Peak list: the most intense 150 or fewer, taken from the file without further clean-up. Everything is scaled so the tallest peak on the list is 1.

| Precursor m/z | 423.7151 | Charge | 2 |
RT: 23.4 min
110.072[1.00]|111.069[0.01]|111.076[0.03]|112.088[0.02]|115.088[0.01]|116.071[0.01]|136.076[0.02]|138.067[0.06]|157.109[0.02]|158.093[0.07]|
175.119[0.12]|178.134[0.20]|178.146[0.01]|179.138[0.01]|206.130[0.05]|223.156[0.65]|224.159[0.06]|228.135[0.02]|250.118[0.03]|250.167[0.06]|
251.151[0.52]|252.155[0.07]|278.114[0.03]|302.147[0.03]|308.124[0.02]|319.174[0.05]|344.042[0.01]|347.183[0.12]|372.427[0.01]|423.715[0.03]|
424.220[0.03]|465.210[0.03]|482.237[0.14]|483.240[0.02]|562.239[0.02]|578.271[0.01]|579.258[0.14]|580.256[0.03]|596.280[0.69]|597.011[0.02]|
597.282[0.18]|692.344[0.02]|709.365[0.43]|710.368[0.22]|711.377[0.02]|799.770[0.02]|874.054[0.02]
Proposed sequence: HLNYGSR 99%
Modified residues: none
Formula: C36H55N13O11
Precursor mass error: +1.5 ppm
Intensity explained: 90%
Source protein: DNA-(apurinic or apyrimidinic site) endonuclease 2 (APEX2, Q9UBZ4)
Location: 269-275
Protein's organism: Homo sapiens
Neutral mass: 845.416 Da
Order taken from the database: G5-S6
Fragment assignments:
y1: 175.12
y3: 319.17
y4: 482.24
y5: 596.28
y6: 709.37
b2: 251.15
y1-H2O: 157.11
y1-NH3: 158.09
y3-NH3: 302.15
y4-NH3: 465.21
y5-H2O: 578.27
y5-NH3: 579.26
y6-NH3: 692.34
b3-H2O: 347.18
a2: 223.16
precursor 2+: 423.72
int. LN: 228.14
int. NY-CO: 250.12
int. NY: 278.11
int. YGS: 308.12
imm. H: 110.07
imm. R-NH3: 112.09
imm. Y: 136.08
imm. H M+1: 111.08
a2 M+1: 224.16
b2 M+1: 252.16
y4 M+1: 483.24
y5-NH3 M+1: 580.26
y5 M+1: 597.28
y6 M+1: 710.37
y6 M+2: 711.38

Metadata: This one is from Homo sapiens. The protein sample was treated with trypsin for digestion. Fragmentation mode: HCD.